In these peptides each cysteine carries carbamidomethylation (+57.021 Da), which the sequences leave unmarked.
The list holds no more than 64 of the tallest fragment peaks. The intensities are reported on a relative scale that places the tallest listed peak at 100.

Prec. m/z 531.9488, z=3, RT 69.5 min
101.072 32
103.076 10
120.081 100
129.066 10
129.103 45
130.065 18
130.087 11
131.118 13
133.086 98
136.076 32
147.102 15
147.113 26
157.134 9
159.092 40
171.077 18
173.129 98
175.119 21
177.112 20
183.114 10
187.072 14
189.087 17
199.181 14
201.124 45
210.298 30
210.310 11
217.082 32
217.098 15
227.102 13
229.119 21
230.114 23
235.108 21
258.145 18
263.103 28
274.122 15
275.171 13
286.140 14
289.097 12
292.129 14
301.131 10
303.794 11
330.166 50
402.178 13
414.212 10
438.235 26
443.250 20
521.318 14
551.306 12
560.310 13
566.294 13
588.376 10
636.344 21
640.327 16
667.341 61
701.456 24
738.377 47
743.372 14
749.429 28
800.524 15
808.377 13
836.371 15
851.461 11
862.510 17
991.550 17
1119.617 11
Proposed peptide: TEVLWNLATQYQK
Match probability: 80%
Alternatives: TVELWNLATQYQK [15%]
Two adjacent residues could be the other way round.
Measured neutral mass: 1592.825 Da
Labelled peaks under the best match: {"imm Q": 101.072, "y1-18": 129.103, "y1-17": 130.087, "imm Y": 136.076, "y1": 147.113, "imm W": 159.092, "y2-17": 258.145, "y2": 275.171, "b3": 330.166, "int LWN": 414.212, "y3": 438.235, "b4": 443.250, "y4": 566.294, "y5": 667.341, "y6": 738.377, "b6": 743.372, "y7": 851.461}

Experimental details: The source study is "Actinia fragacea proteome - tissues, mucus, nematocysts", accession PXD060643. The sample was prepared from Actinia fragacea. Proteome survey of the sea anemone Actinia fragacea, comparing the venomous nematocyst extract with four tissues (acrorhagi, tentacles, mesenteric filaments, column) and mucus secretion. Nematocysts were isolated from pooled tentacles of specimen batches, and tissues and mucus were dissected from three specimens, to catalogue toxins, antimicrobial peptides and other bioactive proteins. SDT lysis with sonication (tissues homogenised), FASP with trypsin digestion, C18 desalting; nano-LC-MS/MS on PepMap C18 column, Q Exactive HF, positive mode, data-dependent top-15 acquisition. The sample: extract: SDT buffer protein extract, trypsin digest. For digestion, trypsin was used. Fragmentation was carried out by HCD, with Q Exactive HF as the instrument.